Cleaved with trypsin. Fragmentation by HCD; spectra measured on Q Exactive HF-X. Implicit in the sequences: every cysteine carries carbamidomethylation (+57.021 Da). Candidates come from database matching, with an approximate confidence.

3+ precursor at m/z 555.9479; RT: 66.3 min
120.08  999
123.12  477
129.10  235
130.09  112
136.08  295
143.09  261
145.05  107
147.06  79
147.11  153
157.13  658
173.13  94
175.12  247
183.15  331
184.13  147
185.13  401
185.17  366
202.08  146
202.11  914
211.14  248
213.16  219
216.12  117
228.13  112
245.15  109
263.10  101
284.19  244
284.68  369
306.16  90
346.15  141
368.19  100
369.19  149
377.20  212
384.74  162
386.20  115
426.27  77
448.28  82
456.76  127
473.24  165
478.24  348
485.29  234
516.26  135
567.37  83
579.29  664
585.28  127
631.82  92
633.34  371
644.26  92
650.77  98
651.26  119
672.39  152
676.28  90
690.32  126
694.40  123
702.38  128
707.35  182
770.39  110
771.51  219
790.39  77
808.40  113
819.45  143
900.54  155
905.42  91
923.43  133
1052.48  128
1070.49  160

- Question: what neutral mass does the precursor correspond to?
  Take the m/z, subtract 1.00728, multiply what remains by 3, and you get 1664.822 Da.

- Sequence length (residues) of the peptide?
  15 residues long.

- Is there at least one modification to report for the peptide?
  Nope.

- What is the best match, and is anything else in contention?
  1) ALSNPLFDTQTTAMR: 0.99

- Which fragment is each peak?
  120.08 [imm. F], 157.13 [a2], 175.12 [y1], 185.13 [b2], 306.16 [y2], 368.19 [b4-H2O], 377.20 [y3], 386.20 [b4], 473.24 [int(PLFD)], 478.24 [y4], 579.29 [y5], 631.82 [y11-H2O++], 690.32 [y6-NH3], 707.35 [y6], 790.39 [y7-H2O], 808.40 [y7], 905.42 [y8-H2O], 923.43 [y8], 1052.48 [y9-H2O], 1070.49 [y9]

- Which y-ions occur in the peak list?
  y1, y2, y3, y4, y5, y6, y7, y8 and y9.

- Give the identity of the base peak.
  m/z 120.08 is imm. F: the immonium ion of phenylalanine.

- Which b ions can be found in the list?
  b2 and b4.

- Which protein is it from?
  Superoxide dismutase (Esi_0056_0049, D8LPY1), residues 261 to 275.